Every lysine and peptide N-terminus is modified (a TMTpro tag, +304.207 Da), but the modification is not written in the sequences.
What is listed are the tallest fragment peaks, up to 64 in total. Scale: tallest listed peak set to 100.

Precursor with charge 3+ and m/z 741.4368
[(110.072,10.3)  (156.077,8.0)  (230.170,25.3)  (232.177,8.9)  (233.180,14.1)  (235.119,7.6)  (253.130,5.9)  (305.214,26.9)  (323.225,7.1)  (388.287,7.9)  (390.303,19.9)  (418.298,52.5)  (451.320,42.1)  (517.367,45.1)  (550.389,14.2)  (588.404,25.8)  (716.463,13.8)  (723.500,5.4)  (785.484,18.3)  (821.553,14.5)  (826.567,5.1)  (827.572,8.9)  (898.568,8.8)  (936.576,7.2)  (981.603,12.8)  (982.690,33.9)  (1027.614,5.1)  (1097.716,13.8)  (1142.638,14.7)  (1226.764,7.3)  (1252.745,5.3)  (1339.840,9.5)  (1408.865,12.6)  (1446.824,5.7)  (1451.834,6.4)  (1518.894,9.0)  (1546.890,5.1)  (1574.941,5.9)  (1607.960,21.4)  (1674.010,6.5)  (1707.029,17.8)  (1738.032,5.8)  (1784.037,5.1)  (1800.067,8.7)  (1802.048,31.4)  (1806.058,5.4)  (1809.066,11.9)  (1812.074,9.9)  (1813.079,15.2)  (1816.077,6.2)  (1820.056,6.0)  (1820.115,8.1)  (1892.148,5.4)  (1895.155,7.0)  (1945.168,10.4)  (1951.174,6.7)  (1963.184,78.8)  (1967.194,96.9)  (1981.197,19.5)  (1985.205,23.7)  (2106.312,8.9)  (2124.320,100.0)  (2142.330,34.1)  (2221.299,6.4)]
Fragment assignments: y1 +K 451.320; y2 +V 550.389; y3 +K 982.690; y4 +D 1097.716; y5 +E 1226.764; y6 +I 1339.840; b1 +L 418.298; b2 +V 517.367; b3 +A 588.404; b4 +Q 716.463; y7-H3PO4 1408.865; y9-H3PO4 1607.960; y10-H3PO4 1707.029; b5-H3PO4 785.484; b6-H3PO4 898.568; b7-H3PO4 1027.614; b8-H3PO4 1142.638; b9-H3PO4 1574.941; b10-H3PO4 1674.010; a1 390.303; cleaved tag 305.214
Best match: LVAQS[+79.9663]IEDKVK - very high, 99%
PTMs: phosphorylation on S5
Monoisotopic mass: 2221.2905 Da
Precursor mass error: -0.9 ppm
Protein: Cardiomyopathy-associated protein 5 (CMYA5, Q8N3K9)
Residues: 287-297
Residues the ladder does not order: none

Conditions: Sample source (organism): Homo sapiens. The digestion used trypsin. Spectra were acquired on Q Exactive HF-X. Fragment peaks have been charge-reduced to 1+ wherever their charge could be determined.